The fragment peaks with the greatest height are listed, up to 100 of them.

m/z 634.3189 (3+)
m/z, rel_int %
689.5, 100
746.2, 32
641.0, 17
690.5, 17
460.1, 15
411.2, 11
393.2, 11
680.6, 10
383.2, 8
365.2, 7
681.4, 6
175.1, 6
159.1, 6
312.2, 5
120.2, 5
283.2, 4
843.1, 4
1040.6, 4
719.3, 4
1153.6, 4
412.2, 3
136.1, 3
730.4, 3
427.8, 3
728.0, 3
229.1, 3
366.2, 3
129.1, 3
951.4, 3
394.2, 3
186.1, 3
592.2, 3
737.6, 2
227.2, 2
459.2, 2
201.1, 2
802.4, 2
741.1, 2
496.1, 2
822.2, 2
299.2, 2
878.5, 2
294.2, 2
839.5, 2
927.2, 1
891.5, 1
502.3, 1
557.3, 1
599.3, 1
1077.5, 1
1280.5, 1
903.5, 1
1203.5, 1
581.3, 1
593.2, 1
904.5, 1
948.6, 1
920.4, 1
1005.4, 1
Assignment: [Gln->pyro-Glu]-QLSVIPPMMFDAEQRR - 0.99
Mods: cyclisation to pyroglutamate on the N-terminus
Precursor error: +0.7 ppm
Matched intensity: 65%
Cleavages seen: 6 of 15
Protein match: Nuclear receptor corepressor 1 (Ncor1, Q60974)
Protein's organism: Mus musculus
Assigned peaks:
175.1,y1
592.2,y9++
641.0,y10++
427.8,y10+++
689.5,y11++
460.1,y11+++
746.2,y12++
312.2,b3
411.2,b4
680.6,y11-H2O++
393.2,b4-H2O
383.2,a4
120.2,imm(F)
412.2,b4 isotope

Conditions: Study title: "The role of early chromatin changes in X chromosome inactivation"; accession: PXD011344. Sample source (organism): Mus musculus. Experimental condition: strain: TX1072 female embryonic stem cell line or derived clone; material: embryonic stem cell nuclear extract; extract: anti-FLAG immunoprecipitation, on-bead digest. Digestion was done with trypsin. Spectra were acquired by HCD fragmentation; the instrument was Orbitrap Fusion. The fragment scans are low resolution (about ±0.5 m/z).